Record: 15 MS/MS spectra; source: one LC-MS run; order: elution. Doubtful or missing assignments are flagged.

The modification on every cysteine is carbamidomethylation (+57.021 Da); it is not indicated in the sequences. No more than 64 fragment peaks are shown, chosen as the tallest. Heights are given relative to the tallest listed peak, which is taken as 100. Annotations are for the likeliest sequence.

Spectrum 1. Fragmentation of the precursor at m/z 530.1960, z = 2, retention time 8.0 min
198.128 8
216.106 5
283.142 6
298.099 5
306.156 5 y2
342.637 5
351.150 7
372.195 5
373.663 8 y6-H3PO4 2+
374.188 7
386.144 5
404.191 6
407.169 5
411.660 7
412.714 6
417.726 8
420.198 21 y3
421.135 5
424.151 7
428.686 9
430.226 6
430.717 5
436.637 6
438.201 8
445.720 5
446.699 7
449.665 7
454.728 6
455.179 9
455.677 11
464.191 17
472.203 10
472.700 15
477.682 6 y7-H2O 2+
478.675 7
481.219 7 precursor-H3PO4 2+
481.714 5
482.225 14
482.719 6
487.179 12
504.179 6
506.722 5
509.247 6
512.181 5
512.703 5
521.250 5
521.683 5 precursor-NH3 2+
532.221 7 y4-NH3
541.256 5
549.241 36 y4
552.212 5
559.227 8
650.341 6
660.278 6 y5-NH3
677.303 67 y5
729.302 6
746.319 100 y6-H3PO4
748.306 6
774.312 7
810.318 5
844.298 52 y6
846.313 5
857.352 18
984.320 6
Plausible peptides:
1. SQS(ph)QENMR (99%)
Mass error: -7.3 ppm | Organism: Homo sapiens

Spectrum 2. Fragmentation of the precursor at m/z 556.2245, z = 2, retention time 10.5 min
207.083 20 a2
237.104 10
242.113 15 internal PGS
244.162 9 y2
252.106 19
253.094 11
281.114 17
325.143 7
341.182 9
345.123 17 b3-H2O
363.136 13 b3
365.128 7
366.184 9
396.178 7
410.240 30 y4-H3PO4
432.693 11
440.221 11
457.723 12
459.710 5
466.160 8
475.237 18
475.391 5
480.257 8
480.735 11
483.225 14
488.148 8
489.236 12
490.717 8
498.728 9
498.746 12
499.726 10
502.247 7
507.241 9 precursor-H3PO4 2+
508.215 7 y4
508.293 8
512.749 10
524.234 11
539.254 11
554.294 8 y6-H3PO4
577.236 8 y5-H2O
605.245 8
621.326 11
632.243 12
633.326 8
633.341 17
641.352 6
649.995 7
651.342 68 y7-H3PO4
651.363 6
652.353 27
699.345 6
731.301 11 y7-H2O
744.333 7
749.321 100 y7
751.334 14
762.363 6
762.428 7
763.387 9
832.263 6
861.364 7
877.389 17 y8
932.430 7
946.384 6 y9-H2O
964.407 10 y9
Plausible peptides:
1. M(ox)SQPGSPS(ph)PK (95%)
Mass error: -6.5 ppm | Organism: Homo sapiens

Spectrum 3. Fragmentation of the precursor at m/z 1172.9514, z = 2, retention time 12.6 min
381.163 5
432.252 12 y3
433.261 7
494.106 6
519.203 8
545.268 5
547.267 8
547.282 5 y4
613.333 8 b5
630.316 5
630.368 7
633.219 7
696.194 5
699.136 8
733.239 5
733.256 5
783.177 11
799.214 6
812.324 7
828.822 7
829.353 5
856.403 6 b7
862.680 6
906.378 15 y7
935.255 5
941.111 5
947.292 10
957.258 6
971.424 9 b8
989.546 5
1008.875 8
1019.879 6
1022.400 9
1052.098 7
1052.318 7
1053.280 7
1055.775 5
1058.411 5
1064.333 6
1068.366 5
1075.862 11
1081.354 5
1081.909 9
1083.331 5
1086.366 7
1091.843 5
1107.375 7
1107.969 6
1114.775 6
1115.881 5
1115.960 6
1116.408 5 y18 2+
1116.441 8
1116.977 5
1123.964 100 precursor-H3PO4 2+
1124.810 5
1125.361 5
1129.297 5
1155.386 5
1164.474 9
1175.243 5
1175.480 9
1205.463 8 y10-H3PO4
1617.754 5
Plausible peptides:
1. LVREDENDAS(ph)DDEDDDEKR (90%)
Mass error: -4.0 ppm | Organism: Homo sapiens

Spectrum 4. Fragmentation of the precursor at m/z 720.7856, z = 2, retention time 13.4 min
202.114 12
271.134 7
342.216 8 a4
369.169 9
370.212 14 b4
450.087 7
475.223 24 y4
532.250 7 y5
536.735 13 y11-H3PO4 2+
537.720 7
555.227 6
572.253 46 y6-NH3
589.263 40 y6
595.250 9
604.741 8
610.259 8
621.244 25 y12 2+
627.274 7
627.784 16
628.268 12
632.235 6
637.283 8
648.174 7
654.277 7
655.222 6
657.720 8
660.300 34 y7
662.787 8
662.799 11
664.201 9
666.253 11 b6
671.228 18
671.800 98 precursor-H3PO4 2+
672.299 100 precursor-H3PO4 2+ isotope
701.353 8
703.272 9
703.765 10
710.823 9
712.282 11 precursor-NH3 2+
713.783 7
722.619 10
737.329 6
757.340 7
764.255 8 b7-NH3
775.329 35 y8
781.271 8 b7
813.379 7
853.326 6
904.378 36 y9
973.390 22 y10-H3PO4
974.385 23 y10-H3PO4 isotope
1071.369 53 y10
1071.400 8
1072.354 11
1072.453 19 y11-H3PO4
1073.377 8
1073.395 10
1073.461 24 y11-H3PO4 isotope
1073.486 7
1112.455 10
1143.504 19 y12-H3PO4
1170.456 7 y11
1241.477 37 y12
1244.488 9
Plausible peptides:
1. AQAVS(ph)EDAGGNEGR (99%)
Mass error: -7.7 ppm | Organism: Homo sapiens

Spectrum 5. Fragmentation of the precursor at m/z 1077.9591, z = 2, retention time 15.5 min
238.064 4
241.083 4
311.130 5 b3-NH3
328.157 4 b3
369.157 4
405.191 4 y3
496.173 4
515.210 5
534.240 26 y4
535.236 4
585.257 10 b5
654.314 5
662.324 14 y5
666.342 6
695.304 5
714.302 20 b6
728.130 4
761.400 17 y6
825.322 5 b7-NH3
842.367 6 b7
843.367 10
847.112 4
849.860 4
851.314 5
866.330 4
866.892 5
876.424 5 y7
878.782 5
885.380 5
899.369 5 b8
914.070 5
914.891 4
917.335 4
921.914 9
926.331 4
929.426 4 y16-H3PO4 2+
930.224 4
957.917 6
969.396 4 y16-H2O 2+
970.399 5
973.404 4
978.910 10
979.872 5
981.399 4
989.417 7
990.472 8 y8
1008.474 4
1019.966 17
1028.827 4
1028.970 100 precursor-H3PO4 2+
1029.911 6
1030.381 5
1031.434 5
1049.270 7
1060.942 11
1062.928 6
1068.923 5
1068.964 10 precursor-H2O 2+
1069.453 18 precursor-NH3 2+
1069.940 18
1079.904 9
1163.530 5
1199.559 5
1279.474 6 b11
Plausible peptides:
1. AQQQEEQGS(ph)VNDVKEEEK (99%)
Mass error: -3.6 ppm | Organism: Homo sapiens

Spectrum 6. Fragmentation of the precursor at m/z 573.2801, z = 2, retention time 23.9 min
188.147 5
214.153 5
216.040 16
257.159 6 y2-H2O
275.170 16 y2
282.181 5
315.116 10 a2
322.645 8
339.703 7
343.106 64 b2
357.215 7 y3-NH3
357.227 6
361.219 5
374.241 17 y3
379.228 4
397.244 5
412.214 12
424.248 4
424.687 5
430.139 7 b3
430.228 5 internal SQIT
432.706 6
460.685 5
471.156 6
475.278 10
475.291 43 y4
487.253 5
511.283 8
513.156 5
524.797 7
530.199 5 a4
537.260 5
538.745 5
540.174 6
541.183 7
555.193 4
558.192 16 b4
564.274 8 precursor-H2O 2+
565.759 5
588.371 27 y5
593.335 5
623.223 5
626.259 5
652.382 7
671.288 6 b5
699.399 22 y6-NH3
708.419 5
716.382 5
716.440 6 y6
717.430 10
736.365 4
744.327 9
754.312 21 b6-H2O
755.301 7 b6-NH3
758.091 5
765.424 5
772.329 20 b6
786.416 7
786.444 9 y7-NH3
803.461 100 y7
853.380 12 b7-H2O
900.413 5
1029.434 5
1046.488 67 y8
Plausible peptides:
1. VY(ph)SQITVQK (99%)
Mass error: -6.4 ppm | Organism: Homo sapiens

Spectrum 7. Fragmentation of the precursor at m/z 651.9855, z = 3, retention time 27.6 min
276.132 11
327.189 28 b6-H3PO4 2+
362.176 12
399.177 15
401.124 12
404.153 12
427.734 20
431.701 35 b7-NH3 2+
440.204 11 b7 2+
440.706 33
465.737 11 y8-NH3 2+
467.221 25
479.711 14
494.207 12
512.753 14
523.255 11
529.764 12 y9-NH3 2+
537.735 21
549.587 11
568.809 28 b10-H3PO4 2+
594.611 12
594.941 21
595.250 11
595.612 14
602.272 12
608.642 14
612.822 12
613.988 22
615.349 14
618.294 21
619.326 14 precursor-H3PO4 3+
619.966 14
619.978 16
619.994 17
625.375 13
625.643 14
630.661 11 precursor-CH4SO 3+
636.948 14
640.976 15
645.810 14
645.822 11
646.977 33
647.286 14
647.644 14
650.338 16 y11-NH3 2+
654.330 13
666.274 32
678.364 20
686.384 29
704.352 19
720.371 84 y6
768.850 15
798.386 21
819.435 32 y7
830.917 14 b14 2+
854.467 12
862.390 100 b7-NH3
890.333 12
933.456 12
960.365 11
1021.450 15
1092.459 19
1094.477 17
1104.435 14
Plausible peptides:
1. RKDS(ph)AIQQQVANLQM(ox)K (90%)
Mass error: -8.0 ppm | Organism: Homo sapiens

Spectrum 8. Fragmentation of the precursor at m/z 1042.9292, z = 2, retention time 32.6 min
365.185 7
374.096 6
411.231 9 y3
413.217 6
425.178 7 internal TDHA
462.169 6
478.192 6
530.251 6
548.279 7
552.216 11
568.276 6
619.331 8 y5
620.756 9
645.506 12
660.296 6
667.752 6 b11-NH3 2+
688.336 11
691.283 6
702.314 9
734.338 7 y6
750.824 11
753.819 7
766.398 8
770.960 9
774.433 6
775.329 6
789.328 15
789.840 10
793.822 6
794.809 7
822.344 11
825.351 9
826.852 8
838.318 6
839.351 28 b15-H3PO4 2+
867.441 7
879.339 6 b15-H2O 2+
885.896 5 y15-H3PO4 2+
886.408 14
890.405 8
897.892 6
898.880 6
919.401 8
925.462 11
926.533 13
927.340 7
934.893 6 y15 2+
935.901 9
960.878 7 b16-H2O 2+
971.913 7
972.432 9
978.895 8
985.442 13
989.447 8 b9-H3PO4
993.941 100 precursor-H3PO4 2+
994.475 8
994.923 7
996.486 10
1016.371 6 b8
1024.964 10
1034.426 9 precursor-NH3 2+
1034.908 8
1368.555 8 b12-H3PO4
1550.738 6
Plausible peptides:
1. TDS(ph)REAFEAYTDHATYK (75%)
2. TDSREAFEAYT(ph)DHATYK (10%)
These differ only in where the modification sits.
Organism: Homo sapiens

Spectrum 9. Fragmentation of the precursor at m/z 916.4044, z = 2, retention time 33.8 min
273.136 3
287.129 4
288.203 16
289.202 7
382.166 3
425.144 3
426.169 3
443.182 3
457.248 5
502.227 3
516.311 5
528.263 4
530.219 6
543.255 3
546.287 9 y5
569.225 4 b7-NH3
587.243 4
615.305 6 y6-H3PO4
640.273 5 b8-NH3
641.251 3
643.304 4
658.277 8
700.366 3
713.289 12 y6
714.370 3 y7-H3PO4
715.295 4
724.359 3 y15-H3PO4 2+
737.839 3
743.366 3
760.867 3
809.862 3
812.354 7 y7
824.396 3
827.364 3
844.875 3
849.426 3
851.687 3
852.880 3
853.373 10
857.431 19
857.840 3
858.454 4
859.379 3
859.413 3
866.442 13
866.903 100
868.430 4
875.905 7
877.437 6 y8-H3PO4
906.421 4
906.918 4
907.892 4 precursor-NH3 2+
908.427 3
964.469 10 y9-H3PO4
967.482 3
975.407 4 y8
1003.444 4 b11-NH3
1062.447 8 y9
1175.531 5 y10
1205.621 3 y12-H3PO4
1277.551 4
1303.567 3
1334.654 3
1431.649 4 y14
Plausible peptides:
1. SQANGAGALSYVS(ph)PNTSK (95%)
Mass error: -11.3 ppm | Organism: Homo sapiens

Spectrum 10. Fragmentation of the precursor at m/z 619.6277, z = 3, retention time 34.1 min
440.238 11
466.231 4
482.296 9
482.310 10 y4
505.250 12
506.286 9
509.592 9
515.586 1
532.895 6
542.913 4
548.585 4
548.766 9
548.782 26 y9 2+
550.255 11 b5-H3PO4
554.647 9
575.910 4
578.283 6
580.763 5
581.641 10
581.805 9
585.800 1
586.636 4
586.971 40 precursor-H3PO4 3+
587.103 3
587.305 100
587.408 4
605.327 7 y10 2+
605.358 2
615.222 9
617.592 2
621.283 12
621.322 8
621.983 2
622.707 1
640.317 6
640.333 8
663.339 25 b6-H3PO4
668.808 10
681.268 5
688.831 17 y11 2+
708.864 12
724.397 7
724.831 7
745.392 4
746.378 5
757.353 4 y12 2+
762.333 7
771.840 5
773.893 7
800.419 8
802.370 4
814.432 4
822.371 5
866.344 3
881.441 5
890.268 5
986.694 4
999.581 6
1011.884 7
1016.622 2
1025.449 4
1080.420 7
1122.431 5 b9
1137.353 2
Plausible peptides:
1. TLEHS(ph)LPPS(ph)PRPLPR (90%)
Mass error: -7.2 ppm | Organism: Homo sapiens

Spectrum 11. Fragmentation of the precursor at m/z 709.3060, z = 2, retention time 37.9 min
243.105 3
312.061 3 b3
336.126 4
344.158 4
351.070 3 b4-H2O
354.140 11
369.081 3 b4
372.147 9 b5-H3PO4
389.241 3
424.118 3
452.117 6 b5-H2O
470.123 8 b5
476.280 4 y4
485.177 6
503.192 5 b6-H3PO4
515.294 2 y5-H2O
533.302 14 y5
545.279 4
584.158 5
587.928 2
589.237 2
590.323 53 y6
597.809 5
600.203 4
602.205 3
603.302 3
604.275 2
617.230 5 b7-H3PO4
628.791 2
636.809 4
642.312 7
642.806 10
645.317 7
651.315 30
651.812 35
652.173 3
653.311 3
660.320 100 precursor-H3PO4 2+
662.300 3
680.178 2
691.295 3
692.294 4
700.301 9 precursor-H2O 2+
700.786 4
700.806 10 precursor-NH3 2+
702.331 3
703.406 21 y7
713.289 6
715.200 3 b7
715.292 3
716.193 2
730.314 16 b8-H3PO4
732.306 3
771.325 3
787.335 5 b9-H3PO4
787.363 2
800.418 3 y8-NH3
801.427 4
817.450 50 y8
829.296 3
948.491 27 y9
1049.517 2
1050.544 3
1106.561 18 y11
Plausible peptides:
1. S(ph)GSGTMNLGGSLTR (70%)
2. SGS(ph)GTMNLGGSLTR (30%)
These differ only in where the modification sits.
Organism: Homo sapiens

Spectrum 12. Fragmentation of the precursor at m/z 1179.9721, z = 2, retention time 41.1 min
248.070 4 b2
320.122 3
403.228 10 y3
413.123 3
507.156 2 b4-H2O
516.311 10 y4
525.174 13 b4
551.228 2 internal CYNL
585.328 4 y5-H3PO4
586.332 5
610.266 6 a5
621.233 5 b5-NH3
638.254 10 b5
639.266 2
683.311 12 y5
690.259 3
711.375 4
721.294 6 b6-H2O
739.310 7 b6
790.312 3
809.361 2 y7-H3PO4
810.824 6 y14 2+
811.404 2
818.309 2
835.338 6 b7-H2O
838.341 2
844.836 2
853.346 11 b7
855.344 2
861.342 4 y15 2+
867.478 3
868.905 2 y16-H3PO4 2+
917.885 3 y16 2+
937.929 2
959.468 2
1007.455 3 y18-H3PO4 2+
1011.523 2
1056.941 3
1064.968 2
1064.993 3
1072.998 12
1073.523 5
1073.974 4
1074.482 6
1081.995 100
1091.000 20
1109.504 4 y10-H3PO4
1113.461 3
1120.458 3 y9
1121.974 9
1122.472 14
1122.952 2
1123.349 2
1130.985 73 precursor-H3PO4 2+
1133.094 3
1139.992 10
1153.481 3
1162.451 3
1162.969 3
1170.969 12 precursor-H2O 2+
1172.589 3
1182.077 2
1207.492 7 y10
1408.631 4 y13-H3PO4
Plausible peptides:
1. SCYNLTNPSDSGRGS(ph)S(ph)LLDR (85%)
2. SCYNLTNPSDS(ph)GRGSS(ph)LLDR (10%)
These differ only in where the modification sits.
Mass error: -2.2 ppm | Organism: Homo sapiens

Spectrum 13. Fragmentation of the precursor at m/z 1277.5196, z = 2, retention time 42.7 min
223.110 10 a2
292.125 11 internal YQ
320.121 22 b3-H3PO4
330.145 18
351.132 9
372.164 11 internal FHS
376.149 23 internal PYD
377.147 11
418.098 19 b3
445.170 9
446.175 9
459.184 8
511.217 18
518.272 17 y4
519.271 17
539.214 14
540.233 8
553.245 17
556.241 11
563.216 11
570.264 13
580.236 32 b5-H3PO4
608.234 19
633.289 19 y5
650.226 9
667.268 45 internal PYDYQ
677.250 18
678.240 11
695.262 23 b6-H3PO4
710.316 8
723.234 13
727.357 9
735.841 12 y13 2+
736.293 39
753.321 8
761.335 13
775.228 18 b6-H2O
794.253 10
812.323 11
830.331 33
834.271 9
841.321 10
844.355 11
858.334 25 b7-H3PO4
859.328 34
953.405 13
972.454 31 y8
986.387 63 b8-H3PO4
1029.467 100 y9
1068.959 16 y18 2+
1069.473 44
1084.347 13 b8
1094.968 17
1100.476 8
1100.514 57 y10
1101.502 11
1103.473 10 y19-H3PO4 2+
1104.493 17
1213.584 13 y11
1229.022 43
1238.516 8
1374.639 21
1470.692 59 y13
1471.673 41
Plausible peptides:
1. SYS(ph)PYDYQPCLAGPNQDFHSK (85%)
2. S(ph)YSPYDYQPCLAGPNQDFHSK (15%)
These differ only in where the modification sits.
Mass error: -2.4 ppm | Organism: Homo sapiens

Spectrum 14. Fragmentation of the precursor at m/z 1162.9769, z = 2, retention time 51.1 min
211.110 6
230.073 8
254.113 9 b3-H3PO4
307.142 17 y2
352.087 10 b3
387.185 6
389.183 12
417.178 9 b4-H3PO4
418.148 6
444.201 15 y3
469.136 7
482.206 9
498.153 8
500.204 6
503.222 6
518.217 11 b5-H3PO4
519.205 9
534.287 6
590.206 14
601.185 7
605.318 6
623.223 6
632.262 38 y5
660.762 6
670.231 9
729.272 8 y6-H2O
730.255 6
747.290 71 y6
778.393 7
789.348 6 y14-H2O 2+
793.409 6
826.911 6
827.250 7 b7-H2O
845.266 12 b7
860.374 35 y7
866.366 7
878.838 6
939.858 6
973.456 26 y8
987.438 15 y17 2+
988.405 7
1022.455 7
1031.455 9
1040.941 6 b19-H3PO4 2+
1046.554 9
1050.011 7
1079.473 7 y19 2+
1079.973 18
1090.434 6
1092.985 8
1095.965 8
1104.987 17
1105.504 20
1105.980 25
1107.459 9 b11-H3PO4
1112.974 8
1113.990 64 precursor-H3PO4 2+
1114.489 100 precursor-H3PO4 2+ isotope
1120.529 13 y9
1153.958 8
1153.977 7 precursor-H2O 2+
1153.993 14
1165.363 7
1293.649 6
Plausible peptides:
1. S(ph)PSYTNDSTATFIIDGMHCK (85%)
2. SPS(ph)YTNDSTATFIIDGMHCK (15%)
These differ only in where the modification sits.
Mass error: -4.2 ppm | Organism: Homo sapiens

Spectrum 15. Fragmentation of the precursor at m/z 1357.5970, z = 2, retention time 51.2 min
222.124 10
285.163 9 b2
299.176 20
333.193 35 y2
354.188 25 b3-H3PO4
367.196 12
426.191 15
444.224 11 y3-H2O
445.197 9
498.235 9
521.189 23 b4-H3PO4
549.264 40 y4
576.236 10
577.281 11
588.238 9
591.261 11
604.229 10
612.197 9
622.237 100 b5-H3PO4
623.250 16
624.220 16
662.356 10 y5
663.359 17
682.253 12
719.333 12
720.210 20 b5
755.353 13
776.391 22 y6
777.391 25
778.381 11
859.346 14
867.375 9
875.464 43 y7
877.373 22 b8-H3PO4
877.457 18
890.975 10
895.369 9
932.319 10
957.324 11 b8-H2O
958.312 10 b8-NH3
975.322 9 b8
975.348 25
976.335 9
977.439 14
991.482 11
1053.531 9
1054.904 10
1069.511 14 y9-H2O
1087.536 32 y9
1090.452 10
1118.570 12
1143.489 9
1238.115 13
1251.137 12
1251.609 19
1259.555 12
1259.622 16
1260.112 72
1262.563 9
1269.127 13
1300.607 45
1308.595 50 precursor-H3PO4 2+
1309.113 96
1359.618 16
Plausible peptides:
1. RQS(ph)S(ph)TPSAPELGQQPDVNISEWK (55%)
2. RQS(ph)ST(ph)PSAPELGQQPDVNISEWK (40%)
These differ only in where the modification sits.
Organism: Homo sapiens

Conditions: This sample is of Homo sapiens origin. Proteins were cut into peptides with trypsin. Mass spectrometer: autoflex.